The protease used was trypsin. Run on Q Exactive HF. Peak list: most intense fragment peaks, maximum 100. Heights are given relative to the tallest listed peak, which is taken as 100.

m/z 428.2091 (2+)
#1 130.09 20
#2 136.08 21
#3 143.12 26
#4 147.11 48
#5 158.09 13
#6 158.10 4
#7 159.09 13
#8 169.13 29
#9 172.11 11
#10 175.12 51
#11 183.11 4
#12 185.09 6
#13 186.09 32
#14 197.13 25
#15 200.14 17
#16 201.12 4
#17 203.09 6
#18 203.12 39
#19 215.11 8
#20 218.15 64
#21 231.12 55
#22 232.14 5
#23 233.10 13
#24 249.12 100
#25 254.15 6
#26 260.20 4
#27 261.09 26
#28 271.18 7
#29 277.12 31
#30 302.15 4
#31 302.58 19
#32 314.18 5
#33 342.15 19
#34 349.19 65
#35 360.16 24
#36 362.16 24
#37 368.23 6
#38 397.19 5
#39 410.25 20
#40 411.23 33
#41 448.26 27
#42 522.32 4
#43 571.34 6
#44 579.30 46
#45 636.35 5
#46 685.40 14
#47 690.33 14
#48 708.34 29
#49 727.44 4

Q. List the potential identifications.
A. FEMVMAK (near certain, 99%)

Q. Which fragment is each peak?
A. 130.09 is y1-NH3, 147.11 is y1, 200.14 is y2-H2O, 201.12 is y2-NH3, 203.09 is MA internal, 203.12 is MV-CO internal, 218.15 is y2, 231.12 is MV internal, 233.10 is EM-CO internal, 249.12 is a2, 261.09 is EM internal, 277.12 is b2, 302.15 is VMA internal, 342.15 is EMV-H2O internal, 349.19 is y3, 360.16 is EMV internal, 362.16 is MVM internal, 448.26 is y4, 579.30 is y5, 690.33 is y6-H2O, 708.34 is y6

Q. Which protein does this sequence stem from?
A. Uncharacterized protein C18orf8 (KK1_009855, A0A151TU75), residues 206 to 212.

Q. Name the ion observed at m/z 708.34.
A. m/z 708.34 is labelled y6, which refers to the last 6 residues (EMVMAK), charge 1+.

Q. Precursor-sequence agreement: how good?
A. By calculation the m/z is 428.2088, which means an error of +0.7 ppm.

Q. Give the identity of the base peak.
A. For m/z 249.12, the assignment is a2: the first 2 residues (FE), charge 1+, minus CO.